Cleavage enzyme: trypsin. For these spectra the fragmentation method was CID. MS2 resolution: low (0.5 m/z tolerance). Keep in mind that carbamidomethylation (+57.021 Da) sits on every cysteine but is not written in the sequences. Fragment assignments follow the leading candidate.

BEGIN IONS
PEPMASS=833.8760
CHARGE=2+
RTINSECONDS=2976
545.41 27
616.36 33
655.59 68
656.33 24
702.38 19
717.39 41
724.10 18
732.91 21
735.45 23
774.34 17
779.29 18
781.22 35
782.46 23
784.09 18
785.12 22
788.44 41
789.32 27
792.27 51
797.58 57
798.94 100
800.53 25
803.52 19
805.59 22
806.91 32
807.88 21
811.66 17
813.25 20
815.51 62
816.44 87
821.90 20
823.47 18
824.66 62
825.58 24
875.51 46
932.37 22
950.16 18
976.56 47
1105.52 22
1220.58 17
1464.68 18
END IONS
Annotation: 824.66 (p-H2O++); 792.27 (b7); 976.56 (y10); 875.51 (y9); 717.39 (y7); 788.44 (y8); 616.36 (y6); 545.41 (y5); 932.37 (b9-H2O); 1105.52 (y11); 732.91 (y14++); 1464.68 (y14); 1220.58 (y12); 774.34 (b7-H2O)
Best hit: AMEDDETSATALDGLK
Confidence: 99%
Could also be: none
Molecular formula: C67H111N17O30S; Calculated mass: 1665.7403 Da; Intensity explained: 36%; Stretches of unproven order: A1-M2, E3-D4, L12-K16